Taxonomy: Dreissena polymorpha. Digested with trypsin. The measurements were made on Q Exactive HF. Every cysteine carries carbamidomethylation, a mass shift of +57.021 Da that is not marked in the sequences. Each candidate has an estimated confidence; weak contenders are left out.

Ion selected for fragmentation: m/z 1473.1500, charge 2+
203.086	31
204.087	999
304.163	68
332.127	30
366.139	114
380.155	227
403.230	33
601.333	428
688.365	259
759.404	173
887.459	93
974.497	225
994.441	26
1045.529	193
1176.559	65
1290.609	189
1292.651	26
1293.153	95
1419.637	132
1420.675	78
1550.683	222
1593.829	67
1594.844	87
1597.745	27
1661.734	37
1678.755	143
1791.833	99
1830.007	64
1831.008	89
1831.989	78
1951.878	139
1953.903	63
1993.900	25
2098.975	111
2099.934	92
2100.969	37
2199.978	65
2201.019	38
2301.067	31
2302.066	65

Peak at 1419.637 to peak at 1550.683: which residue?
gap=131.046; residue=methionine (M); residue mass=131.040

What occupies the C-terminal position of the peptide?
Arginine (R)

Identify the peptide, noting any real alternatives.
#1 AMEAGGQTTFCLQMENMASQASPSIER: almost certain

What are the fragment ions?
b2 at 203.086, y2 at 304.163, b3 at 332.127, y5 at 601.333, y6 at 688.365, y7 at 759.404, y8 at 887.459, y9 at 974.497, b10 at 994.441, y10 at 1045.529, y11 at 1176.559, y12 at 1290.609, y13 at 1419.637, y14 at 1550.683, y15-NH3 at 1661.734, y15 at 1678.755, y16 at 1791.833, y17 at 1951.878, y18 at 2098.975, y19 at 2199.978, y20 at 2301.067, y20 iso1 at 2302.066

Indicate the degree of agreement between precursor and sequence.
Against the calculated m/z of 1473.1485, the error is +1.1 ppm.